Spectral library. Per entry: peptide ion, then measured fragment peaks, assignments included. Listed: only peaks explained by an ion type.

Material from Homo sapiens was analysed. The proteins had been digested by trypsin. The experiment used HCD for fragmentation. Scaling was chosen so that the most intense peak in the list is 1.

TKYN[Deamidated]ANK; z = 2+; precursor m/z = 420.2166
129.104 <1.00> y1-H2O
130.088 <0.07> y1-NH3
136.077 <0.05> Y immonium
147.114 <0.11> y1
186.087 <0.01> int(AN)
187.071 <0.02> int(N[Deamidated]A)
212.139 <0.06> b2-H2O
213.123 <0.02> b2-NH3
230.150 <0.13> b2
243.145 <0.02> y2-H2O
244.129 <0.07> y2-NH3
251.103 <0.02> int(YN[Deamidated]-CO)
261.155 <0.17> y2
279.097 <0.11> int(YN[Deamidated])
301.114 <0.03> int(N[Deamidated]AN)
315.166 <0.04> y3-NH3
332.193 <0.20> y3
350.134 <0.08> int(YN[Deamidated]A)
361.179 <0.07> y6-NH3++
369.692 <0.07> y6++
375.202 <0.03> b3-H2O
393.213 <0.04> b3
407.191 <0.02> int(KYN[Deamidated])
411.701 <0.01> prec-NH3++
429.209 <0.02> y4-H2O
430.192 <0.03> y4-NH3
447.219 <0.18> y4
464.177 <0.04> int(YN[Deamidated]AN)
478.228 <0.01> int(KYN[Deamidated]A)
508.238 <0.02> b4
579.276 <0.02> b5
593.256 <0.06> y5-NH3
610.282 <0.56> y5
738.378 <0.04> y6
How sure: very strong, 99%

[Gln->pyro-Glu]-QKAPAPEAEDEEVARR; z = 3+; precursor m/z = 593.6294
141.102 <0.17> int(AP-CO)
158.092 <0.03> y1-NH3
169.097 <0.17> int(AP)
175.119 <0.18> y1
199.107 <0.06> int(PE-CO)
222.123 <0.12> b2-H2O
227.102 <0.08> int(PE)
240.134 <0.27> b2
283.176 <0.06> a3
293.160 <0.17> b3-H2O
298.139 <0.05> int(APE)
311.171 <0.25> b3
337.187 <0.06> int(APAP)
380.208 <0.09> y6++
380.229 <0.03> a4
408.222 <0.06> b4
427.182 <0.03> int(PEAE)
451.265 <0.04> a5
479.260 <0.08> b5
490.237 <0.04> y13+++
501.325 <0.03> y4
537.761 <0.17> y9++
542.206 <0.06> int(PEAED)
602.282 <0.10> y10++
642.297 <0.07> y11-NH3++
650.808 <1.00> y11++
677.322 <0.03> y12-H2O++
686.327 <0.31> y12++
734.853 <0.71> y13++
759.408 <0.07> y6
770.372 <0.20> y14++
1057.493 <0.05> y9-NH3
1283.576 <0.03> y11-NH3
1300.608 <0.03> y11
How sure: very strong, 99%